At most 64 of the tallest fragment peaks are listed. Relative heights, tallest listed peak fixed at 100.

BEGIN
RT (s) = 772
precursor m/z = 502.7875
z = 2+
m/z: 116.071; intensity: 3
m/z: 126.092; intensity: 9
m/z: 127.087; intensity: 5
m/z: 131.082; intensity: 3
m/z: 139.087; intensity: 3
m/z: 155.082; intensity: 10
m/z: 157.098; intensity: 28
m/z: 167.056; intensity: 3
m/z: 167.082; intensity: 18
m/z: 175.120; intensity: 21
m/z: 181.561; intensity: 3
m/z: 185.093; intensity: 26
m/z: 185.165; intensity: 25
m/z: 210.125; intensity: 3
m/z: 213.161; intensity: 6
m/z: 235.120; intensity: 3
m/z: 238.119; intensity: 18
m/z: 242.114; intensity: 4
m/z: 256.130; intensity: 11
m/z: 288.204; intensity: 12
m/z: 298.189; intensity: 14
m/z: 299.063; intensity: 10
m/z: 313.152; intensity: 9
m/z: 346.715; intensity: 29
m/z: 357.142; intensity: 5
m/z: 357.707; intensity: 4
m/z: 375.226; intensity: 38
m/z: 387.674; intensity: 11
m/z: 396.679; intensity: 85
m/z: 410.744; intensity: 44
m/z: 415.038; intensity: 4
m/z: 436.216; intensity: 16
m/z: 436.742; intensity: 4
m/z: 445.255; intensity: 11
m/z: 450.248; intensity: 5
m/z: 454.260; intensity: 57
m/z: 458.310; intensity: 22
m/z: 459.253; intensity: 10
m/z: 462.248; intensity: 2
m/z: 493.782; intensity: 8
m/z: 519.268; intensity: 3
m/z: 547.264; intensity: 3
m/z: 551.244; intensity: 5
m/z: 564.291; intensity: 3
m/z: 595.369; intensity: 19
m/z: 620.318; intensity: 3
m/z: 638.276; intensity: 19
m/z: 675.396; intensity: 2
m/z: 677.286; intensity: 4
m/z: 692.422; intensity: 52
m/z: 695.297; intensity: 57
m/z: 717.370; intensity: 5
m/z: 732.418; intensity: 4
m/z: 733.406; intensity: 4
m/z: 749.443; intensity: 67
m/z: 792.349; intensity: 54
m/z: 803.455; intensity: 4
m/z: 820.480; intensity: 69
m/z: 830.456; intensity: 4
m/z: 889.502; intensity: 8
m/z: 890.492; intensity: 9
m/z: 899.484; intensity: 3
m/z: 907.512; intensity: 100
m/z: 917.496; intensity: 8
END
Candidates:
  PSAGPHK(+42.01)LR, probability 99%
Mods: acetylation on K7
Chemical formula: C44H73N15O12
Theoretical neutral mass: 1003.5563 Da
Mass error: +4.1 ppm
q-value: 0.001
Protein match: Small ribosomal subunit protein eS4B (RPS4B, P0CX36)
Measured neutral mass: 1003.560 Da
Order not shown by the fragments: none
Labelled peaks:
| m/z | ion |
|---|---|
| 126.092 | immonium K(ac)-NH3 |
| 127.087 | GP-CO internal |
| 155.082 | GP internal |
| 157.098 | a2 |
| 167.082 | b2-H2O |
| 175.120 | y1 |
| 185.093 | b2 |
| 235.120 | PH internal |
| 238.119 | b3-H2O |
| 256.130 | b3 |
| 288.204 | y2 |
| 298.189 | y4++ |
| 313.152 | b4 |
| 346.715 | y5++ |
| 375.226 | y6++ |
| 410.744 | y7++ |
| 445.255 | y8-H2O++ |
| 454.260 | y8++ |
| 458.310 | y3 |
| 462.248 | GPHK(+42.01) internal |
| 493.782 | p-H2O++ |
| 519.268 | a6 |
| 547.264 | b6 |
| 595.369 | y4 |
| 675.396 | y5-NH3 |
| 692.422 | y5 |
| 717.370 | b7 |
| 732.418 | y6-NH3 |
| 749.443 | y6 |
| 803.455 | y7-NH3 |
| 820.480 | y7 |
| 830.456 | b8 |
| 889.502 | y8-H2O |
| 890.492 | y8-NH3 |
| 907.512 | y8 |

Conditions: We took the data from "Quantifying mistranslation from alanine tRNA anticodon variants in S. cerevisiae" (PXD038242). organism=Saccharomyces cerevisiae. Protein cleavage by trypsin. Note that the data were acquired on Orbitrap Eclipse with HCD fragmentation.